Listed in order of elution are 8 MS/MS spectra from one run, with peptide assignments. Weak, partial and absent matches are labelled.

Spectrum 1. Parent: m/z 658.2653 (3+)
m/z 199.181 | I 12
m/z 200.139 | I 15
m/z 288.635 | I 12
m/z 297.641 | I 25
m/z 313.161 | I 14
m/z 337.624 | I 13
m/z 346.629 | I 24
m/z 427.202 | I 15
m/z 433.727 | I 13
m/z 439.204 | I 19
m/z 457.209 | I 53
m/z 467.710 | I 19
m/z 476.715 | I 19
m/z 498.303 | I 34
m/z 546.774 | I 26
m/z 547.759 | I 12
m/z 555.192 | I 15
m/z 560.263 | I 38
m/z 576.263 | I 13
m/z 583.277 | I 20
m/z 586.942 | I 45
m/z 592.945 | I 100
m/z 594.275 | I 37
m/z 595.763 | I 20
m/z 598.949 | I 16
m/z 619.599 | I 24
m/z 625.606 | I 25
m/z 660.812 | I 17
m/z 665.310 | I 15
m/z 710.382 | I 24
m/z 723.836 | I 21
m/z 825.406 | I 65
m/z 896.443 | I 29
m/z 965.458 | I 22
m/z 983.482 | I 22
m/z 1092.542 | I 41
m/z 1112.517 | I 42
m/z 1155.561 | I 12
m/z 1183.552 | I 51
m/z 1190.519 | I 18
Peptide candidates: {"LLRDPDDASEAHGS(ph)S(ph)SR": 0.45, "LLRDPDDASEAHGS(ph)SS(ph)R": 0.35, "LLRDPDDASEAHGSS(ph)S(ph)R": 0.20}
The peaks do not settle the modification site.
Neutral mass: 1971.774 Da
Ions assigned for the first candidate: 199.181: a2, 346.629: y6-H3PO4++, 498.303: b4, 547.759: b10-H2O++, 555.192: y5-H3PO4, 583.277: b11-H2O++, 625.606: prec-H3PO4+++, 660.812: b12++, 710.382: b6, 723.836: b14-H3PO4++, 825.406: b7, 896.443: b8, 965.458: b9-H2O, 983.482: b9, 1112.517: b10, 1155.561: a11, 1183.552: b11

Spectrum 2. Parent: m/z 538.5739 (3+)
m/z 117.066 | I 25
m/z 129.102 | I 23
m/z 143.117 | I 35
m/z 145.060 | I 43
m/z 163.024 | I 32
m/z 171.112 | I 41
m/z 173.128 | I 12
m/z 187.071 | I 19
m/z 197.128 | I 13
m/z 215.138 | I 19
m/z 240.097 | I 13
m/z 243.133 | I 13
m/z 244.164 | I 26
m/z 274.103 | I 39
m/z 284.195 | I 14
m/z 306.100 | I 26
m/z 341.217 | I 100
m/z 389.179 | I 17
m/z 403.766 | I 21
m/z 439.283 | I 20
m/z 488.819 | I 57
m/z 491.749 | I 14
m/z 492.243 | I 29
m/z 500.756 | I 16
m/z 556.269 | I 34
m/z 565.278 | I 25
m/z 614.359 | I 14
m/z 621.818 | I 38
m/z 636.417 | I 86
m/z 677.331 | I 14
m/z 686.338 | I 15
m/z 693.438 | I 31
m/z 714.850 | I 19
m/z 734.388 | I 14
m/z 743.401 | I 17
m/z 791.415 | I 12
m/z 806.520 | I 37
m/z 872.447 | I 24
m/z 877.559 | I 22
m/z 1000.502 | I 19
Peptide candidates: unassigned
Neutral mass: 1612.700 Da

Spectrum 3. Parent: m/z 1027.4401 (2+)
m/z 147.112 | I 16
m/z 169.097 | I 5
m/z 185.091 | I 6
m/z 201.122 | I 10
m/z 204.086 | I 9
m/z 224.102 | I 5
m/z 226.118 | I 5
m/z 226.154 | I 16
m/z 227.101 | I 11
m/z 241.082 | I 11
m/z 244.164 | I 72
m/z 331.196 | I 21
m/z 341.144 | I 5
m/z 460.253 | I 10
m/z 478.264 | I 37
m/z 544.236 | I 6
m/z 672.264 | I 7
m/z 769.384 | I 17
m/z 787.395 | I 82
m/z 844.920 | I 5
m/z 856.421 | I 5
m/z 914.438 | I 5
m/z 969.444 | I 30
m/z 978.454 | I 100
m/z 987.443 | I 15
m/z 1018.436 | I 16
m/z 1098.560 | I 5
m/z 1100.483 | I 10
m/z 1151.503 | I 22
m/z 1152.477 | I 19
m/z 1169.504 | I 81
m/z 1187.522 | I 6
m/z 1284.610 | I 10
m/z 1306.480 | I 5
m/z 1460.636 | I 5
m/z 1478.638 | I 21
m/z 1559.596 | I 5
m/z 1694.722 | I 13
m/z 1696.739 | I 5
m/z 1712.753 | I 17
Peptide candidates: {"EEC(cam)PRPMSIS(ph)PPDFSPK": 0.90}
Monoisotopic mass: 2052.8686 Da
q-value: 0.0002
Neutral mass: 2052.866 Da
Ions assigned: 147.112: y1, 185.091: int(SP), 201.122: int(SI), 226.154: y2-H2O, 241.082: b2-H2O, 244.164: y2, 331.196: y3, 460.253: y4-H2O, 478.264: y4, 544.236: int(PPDFS), 769.384: y7-H2O, 787.395: y7, 856.421: y8-H3PO4, 978.454: prec-H3PO4++, 1018.436: prec-H2O++, 1100.483: b9, 1169.504: b10-H3PO4, 1478.638: b13-H3PO4, 1559.596: b13-NH3

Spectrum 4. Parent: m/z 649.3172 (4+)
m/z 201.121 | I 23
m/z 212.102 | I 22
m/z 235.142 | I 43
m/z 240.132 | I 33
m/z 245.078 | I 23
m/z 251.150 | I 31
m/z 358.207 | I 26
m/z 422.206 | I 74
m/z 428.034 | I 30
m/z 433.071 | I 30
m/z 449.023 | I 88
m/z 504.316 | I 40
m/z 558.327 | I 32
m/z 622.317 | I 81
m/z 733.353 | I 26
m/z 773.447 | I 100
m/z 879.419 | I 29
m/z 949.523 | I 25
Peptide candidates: {"VYKLPTAVSLYS(ph)PTDEQSIM(ox)QK": 0.30, "VYKLPTAVS(ph)LYSPTDEQSIM(ox)QK": 0.25}
The peaks do not settle the modification site.
Neutral mass: 2593.240 Da
Ions assigned for the first candidate: 201.121: int(SL), 235.142: a2, 245.078: int(DE), 358.207: y3-CH4SO, 422.206: y3, 504.316: b4, 622.317: y5, 733.353: y6-NH3, 773.447: b7, 879.419: y7

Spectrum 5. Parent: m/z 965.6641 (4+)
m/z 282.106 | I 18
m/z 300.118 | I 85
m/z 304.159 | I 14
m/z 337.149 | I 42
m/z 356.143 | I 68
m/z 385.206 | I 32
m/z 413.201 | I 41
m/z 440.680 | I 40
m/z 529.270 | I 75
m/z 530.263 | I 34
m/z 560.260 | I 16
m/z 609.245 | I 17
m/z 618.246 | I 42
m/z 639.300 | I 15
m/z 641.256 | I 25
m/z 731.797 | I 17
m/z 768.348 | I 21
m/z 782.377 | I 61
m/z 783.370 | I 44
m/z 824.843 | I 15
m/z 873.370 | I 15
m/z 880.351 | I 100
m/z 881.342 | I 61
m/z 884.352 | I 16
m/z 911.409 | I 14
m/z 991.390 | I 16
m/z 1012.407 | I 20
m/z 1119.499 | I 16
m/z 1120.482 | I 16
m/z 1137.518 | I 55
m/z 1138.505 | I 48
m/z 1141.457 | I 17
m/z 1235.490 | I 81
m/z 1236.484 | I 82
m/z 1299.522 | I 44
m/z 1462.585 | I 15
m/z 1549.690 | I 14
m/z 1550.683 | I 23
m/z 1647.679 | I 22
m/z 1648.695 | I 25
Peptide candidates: {"EPQPS(ph)PPAQETGYSTLAQSYPSDLPEEPSS(ph)PQER": 0.75, "EPQPS(ph)PPAQETGYSTLAQSYPSDLPEEPS(ph)SPQER": 0.10}
The peaks do not settle the modification site.
Neutral mass: 3858.627 Da
Ions assigned for the first candidate: 282.106: int(PSD-H2O), 300.118: int(PSD), 304.159: y2, 337.149: b3-H2O, 356.143: int(PEE), 413.201: int(PSDL), 440.680: y7++, 529.270: y4, 609.245: y10-H2O++, 618.246: y10++, 639.300: int(PSDLPE), 782.377: y7-H3PO4, 880.351: y7, 884.352: b8, 911.409: y8-H3PO4, 991.390: y8-H2O, 1012.407: b9, 1137.518: y10-H3PO4, 1141.457: b10, 1235.490: y10, 1236.484: y10 isotope, 1299.522: b12, 1462.585: b13, 1549.690: y14-H3PO4, 1550.683: y14-H3PO4 isotope, 1647.679: y14, 1648.695: y14 isotope

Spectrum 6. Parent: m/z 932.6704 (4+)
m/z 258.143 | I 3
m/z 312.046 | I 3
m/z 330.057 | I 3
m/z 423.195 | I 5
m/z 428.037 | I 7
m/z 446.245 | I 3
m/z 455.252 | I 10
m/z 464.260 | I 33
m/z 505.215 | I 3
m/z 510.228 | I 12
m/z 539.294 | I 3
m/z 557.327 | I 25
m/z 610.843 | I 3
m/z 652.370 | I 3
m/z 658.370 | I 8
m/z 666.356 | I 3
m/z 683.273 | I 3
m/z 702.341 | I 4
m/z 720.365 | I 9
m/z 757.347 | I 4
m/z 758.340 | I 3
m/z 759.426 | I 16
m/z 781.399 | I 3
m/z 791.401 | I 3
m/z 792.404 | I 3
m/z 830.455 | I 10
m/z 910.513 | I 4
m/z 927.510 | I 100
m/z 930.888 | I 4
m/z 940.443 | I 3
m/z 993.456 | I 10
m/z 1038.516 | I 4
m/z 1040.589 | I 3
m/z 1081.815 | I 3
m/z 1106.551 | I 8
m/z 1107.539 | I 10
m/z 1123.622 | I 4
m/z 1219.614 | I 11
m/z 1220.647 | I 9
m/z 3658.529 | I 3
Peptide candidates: {"GHDLSPLASDILTNTS(ph)GSM(ox)DEGDDYLPATTPALEK": 0.30, "GHDLSPLASDILTNTSGS(ph)M(ox)DEGDDYLPATTPALEK": 0.25, "GHDLSPLASDILTNT(ph)SGSM(ox)DEGDDYLPATTPALEK": 0.15, "GHDLSPLASDILT(ph)NTSGSM(ox)DEGDDYLPATTPALEK": 0.10}
The peaks do not settle the modification site.
Neutral mass: 3726.652 Da
Ions assigned for the first candidate: 258.143: y2-H2O, 423.195: b4, 455.252: y9-H2O++, 464.260: y9++, 510.228: b5, 557.327: y5, 658.370: y6, 720.365: b7, 759.426: y7, 791.401: b8, 830.455: y8, 927.510: y9, 993.456: b10, 1040.589: y10, 1106.551: b11, 1219.614: b12

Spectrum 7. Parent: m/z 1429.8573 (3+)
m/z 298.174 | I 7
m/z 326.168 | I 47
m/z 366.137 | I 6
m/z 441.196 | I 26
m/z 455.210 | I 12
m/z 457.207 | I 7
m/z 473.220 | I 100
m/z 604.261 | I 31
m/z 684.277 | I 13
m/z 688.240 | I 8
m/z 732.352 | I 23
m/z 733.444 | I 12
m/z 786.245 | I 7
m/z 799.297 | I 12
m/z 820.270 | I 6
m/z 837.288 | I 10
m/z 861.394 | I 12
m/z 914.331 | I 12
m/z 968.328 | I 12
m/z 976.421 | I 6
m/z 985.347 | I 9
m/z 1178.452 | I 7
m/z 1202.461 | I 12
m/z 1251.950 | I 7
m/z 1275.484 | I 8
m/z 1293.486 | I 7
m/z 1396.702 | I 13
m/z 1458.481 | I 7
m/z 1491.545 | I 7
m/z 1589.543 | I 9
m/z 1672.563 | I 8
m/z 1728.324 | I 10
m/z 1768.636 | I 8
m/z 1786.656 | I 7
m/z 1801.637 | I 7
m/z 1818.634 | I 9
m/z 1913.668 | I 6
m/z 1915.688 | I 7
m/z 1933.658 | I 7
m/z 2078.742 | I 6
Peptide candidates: none found
Neutral mass: 4286.550 Da

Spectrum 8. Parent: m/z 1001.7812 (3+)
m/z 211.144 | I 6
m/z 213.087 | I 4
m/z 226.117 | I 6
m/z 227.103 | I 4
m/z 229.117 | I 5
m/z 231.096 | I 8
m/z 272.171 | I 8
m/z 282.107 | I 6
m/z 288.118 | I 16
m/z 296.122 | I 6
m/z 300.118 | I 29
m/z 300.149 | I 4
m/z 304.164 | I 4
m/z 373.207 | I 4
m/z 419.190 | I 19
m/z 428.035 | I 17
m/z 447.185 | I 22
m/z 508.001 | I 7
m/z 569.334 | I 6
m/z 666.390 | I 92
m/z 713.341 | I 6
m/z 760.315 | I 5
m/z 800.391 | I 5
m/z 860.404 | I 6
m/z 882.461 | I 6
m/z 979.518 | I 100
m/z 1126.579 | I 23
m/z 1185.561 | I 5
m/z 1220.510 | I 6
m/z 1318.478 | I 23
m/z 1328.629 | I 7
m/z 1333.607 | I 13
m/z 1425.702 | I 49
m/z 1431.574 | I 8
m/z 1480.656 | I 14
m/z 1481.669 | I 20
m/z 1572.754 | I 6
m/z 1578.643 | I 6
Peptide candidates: {"KTSFDQDS(ph)DVDIFPSDFPSEPPSLPR": 0.35, "KTS(ph)FDQDSDVDIFPSDFPSEPPSLPR": 0.35, "KT(ph)SFDQDSDVDIFPSDFPSEPPSLPR": 0.20}
The peaks do not settle the modification site.
Neutral mass: 3002.322 Da
Ions assigned for the first candidate: 211.144: int(LP), 227.103: int(EP), 229.117: int(DI), 272.171: y2, 282.107: int(PSD-H2O), 300.118: int(PSD), 447.185: int(FPSD), 569.334: y5, 666.390: y6, 713.341: y13++, 882.461: y8, 979.518: y9, 1126.579: y10, 1220.510: b11-H3PO4, 1318.478: b11, 1328.629: y12, 1333.607: b12-H3PO4, 1425.702: y13, 1431.574: b12, 1480.656: b13-H3PO4, 1481.669: b13-H3PO4 isotope, 1572.754: y14, 1578.643: b13

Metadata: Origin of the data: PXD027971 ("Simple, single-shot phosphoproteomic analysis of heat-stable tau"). Organisms in this study: Macaca mulatta and Rattus norvegicus. Conditions of this sample: material: dorsolateral prefrontal cortex; time: 7 years of age; age group: young; extract: heat-stable fraction, TiO2 phosphopeptide enrichment. Enzyme: trypsin. Mass spectrometer used: Q Exactive.